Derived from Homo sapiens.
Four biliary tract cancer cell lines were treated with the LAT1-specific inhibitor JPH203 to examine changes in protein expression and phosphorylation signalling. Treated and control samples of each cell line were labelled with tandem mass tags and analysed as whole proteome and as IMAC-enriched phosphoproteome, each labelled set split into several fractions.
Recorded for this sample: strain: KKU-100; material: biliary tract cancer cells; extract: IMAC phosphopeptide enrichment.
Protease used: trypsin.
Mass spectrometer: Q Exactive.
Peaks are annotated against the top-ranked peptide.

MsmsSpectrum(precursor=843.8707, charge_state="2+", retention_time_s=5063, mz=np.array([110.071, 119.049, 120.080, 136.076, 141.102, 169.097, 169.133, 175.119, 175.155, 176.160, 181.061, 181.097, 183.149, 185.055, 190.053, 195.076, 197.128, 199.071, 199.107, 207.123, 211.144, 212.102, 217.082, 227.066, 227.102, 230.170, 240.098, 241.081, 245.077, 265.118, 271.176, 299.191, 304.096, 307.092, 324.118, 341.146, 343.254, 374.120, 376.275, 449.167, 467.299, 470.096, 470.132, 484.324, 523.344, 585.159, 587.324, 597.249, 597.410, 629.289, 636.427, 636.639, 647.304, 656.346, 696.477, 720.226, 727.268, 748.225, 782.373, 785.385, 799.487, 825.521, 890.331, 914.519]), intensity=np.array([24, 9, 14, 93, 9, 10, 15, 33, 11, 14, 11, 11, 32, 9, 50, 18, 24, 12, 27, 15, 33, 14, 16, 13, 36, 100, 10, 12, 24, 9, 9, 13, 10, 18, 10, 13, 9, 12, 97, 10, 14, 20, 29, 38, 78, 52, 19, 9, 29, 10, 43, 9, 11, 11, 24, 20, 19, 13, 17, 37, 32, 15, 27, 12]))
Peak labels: 120.080 is Imm-F, 136.076 is Imm-Y, 190.053 is b1, 230.170 is intact tag, 240.098 is b2-CH4SO, 304.096 is b2, 341.146 is NPE internal, 376.275 is y1, 470.132 is PEY[+79.9663] internal, 523.344 is y2, 585.159 is PEY[+79.9663]D internal, 636.427 is y3, 748.225 is PEY[+79.9663]DY internal, 799.487 is y4, 914.519 is y5
Possible peptides:
#1 [+42.0106]-M[+15.9949]NPEY[+79.9663]DYLFK[+229.1629] 0.99
Calculated mass: 1685.7251 Da; Neutral mass: 1685.727 Da; Order taken from the database: P3-Y5